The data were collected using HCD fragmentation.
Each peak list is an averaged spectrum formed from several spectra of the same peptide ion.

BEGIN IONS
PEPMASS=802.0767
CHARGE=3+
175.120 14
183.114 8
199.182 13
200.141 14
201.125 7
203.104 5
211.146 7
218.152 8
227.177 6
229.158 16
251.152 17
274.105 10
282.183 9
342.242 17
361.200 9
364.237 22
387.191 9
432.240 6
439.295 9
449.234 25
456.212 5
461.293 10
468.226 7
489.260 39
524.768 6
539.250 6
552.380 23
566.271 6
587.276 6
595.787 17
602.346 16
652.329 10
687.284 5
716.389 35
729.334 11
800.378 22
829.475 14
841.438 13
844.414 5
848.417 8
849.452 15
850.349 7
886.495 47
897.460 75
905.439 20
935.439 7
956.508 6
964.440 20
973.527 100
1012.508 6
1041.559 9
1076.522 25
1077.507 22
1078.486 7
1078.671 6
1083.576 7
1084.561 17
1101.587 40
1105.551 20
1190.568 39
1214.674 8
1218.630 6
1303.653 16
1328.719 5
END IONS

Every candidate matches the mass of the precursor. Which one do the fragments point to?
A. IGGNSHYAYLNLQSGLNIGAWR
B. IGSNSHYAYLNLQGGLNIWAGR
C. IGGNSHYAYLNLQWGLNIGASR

Answer: A, IGGNSHYAYLNLQSGLNIGAWR. Compare the matched b and y ions: 20 for A, 7 for B and 13 for C.

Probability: 99%
Peaks accounted for: 973.53: y9, 886.50: y8, 1101.59: y10, 489.26: y4, 1190.57: b11, 716.39: y6, 1076.52: b10, 1077.51: b10 M+1, 800.38: b8, 595.79: b11++, 1084.56: y10-NH3, 602.35: y5, 1303.65: b12, 175.12: y1, 200.14: a3, 829.48: y7, 729.33: b7, 652.33: b12++, 361.20: y2, 1214.67: y11, 1083.58: y10-H2O, 566.27: b6, 956.51: y9-NH3, 432.24: y3, 587.28: b11-NH3++, 1328.72: y12